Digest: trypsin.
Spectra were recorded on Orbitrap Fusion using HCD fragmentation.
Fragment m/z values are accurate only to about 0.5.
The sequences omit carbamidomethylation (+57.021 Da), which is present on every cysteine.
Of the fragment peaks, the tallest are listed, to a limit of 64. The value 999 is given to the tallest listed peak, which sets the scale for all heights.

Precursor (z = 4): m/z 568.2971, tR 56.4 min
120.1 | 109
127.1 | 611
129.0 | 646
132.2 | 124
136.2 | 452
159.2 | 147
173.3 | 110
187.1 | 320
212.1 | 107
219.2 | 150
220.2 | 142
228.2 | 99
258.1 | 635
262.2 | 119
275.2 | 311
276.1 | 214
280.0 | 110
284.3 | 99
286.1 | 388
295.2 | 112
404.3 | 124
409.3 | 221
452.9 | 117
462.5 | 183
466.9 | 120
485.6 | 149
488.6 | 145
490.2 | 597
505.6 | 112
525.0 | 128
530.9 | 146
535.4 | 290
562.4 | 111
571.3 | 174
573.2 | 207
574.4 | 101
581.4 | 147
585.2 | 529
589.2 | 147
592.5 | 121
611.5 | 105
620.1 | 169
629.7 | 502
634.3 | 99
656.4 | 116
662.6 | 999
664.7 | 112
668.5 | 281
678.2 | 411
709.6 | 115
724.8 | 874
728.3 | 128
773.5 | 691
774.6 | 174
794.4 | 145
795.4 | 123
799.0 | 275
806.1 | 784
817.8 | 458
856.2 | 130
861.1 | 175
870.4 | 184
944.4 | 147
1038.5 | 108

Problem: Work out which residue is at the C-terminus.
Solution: Lysine (K).

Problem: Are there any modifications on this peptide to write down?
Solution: None.

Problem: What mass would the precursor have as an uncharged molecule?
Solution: 2269.159 Da; that is (m/z − 1.00728) times 4.

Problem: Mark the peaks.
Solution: 275.2: y2+ +KK, 589.2: y5+ +AQD, 295.2: y5++, 409.3: y7++ +PM, 466.9: y8++ +D, 535.4: y9++ +H, 656.4: y11++ +LE, 806.1: y14++ +GEI, 870.4: y15++ +K, 629.7: y16+++ +F, 662.6: y17+++ +V, 724.8: y18+++ +W, 286.1: b2+ +VW, 585.2: b15+++, 129.0: y1-H2O+, 571.3: y5-H2O+, 592.5: b10-H2O++, 258.1: a2+, 120.1: imm F, 159.2: imm W

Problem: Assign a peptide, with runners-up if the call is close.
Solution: VWVFKGEILEHDPMAQDKK
Match probability: 99%
Runners-up: -